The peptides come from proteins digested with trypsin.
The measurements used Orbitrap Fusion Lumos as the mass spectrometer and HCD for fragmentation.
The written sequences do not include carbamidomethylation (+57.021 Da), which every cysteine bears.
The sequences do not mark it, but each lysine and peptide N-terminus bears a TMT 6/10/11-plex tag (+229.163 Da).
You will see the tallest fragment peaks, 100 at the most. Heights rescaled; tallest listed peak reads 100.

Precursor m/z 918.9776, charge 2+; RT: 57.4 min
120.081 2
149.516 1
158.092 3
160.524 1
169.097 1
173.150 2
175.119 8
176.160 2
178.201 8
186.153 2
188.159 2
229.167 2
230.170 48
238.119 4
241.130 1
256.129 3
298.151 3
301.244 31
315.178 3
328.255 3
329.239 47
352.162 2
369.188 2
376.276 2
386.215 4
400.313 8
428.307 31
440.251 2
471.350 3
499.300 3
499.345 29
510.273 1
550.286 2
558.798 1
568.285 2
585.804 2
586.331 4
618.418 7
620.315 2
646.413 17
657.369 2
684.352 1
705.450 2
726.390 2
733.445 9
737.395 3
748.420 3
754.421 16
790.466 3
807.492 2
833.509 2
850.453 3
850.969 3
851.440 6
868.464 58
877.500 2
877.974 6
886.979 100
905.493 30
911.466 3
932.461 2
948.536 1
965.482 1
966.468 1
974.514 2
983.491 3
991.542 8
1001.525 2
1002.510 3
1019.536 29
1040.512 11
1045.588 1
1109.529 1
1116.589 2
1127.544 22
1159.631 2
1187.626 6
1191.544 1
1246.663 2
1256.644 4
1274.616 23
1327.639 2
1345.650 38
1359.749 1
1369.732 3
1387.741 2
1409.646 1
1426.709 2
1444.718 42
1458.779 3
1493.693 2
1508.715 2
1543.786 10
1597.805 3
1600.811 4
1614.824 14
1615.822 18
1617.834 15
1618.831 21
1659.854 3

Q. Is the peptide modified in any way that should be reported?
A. Yes, specifically oxidation on M15.

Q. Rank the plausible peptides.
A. VVAFSGDNPASLAGM[Oxidation]R
Assignment confidence: secure

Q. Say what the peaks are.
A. F immonium (120.081) | y1-NH3 (158.092) | y1 (175.119) | whole tag (230.170) | internal PAS-H2O (238.119) | internal PAS (256.129) | a1 (301.244) | y3-CH4SO (315.178) | b1 (329.239) | y4-CH4SO (386.215) | a2 (400.313) | b2 (428.307) | internal PASLA (440.251) | a3 (471.350) | y5-CH4SO (499.300) | b3 (499.345) | y6-CH4SO (586.331) | a4 (618.418) | b4 (646.413) | y7-CH4SO (657.369) | a5 (705.450) | b5 (733.445) | y8-CH4SO (754.421) | b6 (790.466) | y9-CH4SO (868.464) | a7 (877.500) | precursor-CH4SO 2+ (886.979) | b7 (905.493) | y9 (932.461) | y10-CH4SO (983.491) | a8 (991.542) | b8-H2O (1001.525) | b8-NH3 (1002.510) | b8 (1019.536) | y11-CH4SO (1040.512) | b9 (1116.589) | y12-CH4SO (1127.544) | a10 (1159.631) | b10 (1187.626) | y12 (1191.544) | b11-H2O (1256.644) | y13-CH4SO (1274.616) | y14-CH4SO (1345.650) | a12 (1359.749) | b12-H2O (1369.732) | b12 (1387.741) | y14 (1409.646) | y15-CH4SO (1444.718) | b13 (1458.779) | y15 (1508.715)

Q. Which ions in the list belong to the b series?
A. b1, b2, b3, b4, b5, b6, b7, b8, b9, b10, b12 and b13.

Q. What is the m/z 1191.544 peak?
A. Ion y12 is the peak at m/z 1191.544: the last 12 residues (SGDNPASLAGMR), charge 1+.

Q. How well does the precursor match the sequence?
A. Theoretical m/z 918.9774; mass error +0.2 ppm.

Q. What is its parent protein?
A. Xylulose kinase (Xylb, Q3TNA1), residues 289 to 304.